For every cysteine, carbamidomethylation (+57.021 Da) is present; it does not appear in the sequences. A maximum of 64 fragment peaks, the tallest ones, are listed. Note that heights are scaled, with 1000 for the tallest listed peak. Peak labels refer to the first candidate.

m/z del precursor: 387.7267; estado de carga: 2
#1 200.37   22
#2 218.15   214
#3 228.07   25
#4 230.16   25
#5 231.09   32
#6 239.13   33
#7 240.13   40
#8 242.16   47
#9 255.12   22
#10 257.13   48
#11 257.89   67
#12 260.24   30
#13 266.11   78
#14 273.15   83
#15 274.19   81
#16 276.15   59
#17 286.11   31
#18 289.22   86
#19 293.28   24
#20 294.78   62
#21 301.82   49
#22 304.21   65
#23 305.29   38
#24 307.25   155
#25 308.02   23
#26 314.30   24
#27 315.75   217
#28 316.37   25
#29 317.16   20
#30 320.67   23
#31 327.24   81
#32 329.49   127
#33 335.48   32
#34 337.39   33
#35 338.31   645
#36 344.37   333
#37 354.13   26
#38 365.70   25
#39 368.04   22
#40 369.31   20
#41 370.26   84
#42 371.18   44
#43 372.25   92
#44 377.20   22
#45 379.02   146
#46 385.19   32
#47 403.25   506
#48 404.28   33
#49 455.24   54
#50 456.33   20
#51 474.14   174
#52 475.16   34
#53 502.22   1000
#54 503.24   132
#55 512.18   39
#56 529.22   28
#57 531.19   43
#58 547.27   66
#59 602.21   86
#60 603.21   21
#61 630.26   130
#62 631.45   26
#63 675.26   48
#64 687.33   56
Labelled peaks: 274.19 [y2 +RV], 403.25 [y3 +E], 502.22 [y4 +V], 630.26 [y5 +K], 315.75 [y5^2], 687.33 [y6 +G], 344.37 [y6^2], 273.15 [b3 +SGK], 372.25 [b4 +V], 257.13 [y2-NH3], 385.19 [y3-H2O], 255.12 [b3-H2O], 379.02 [precursor-H2O^2], 404.28 [y3 M+1], 503.24 [y4 M+1], 631.45 [y5 M+1]
Rank 1: SGKVERV (secure, 99%)
Matched intensity: 49%; Organism: Bacillus subtilis; Order taken from the database: R6-V7

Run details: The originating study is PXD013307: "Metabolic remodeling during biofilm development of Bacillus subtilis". The origin of the sample is Bacillus subtilis subsp. subtilis NCIB 3610 = ATCC 6051 = DSM 10. Digestion: trypsin. The fragments were produced by HCD. Fragment m/z values are accurate only to about 0.5.